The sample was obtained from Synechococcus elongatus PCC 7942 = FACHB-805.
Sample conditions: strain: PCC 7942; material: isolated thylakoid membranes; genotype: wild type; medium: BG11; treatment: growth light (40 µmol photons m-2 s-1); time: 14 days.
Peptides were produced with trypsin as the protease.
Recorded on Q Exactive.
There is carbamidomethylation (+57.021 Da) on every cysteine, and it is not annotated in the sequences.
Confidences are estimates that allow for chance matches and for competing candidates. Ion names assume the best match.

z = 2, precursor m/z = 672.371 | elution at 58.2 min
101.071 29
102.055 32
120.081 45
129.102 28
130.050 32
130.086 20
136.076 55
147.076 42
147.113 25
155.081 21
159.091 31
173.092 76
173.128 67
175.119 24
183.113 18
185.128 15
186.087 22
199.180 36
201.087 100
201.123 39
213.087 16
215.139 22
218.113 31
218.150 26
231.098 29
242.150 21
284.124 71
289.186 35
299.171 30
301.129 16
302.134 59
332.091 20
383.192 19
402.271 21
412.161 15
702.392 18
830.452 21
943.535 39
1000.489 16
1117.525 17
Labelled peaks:
y1: 147.11
y2: 218.15
y3: 289.19
y4: 402.27
y6: 702.39
y7: 830.45
y8: 943.54
b2: 201.09
b3: 302.13
y1-H2O: 129.10
y1-NH3: 130.09
y2-NH3: 201.12
b3-H2O: 284.12
b4-H2O: 383.19
a2: 173.09
internal LA: 185.13
internal ET-H2O: 213.09
internal ET: 231.10
internal LQ: 242.15
internal NW: 301.13
immonium Q: 101.07
immonium E: 102.06
immonium W: 159.09
Proposed sequence: AETVLQNWLAAK
Match confidence: very high
PTMs: none
Chemical formula: C61H98N16O18
Calculated mass: 1342.7245 Da
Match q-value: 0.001
Taxon: Synechococcus elongatus
Peptide ends: one end was not made by the enzyme
Residues whose order the peaks leave open: A1-E2, N7-W8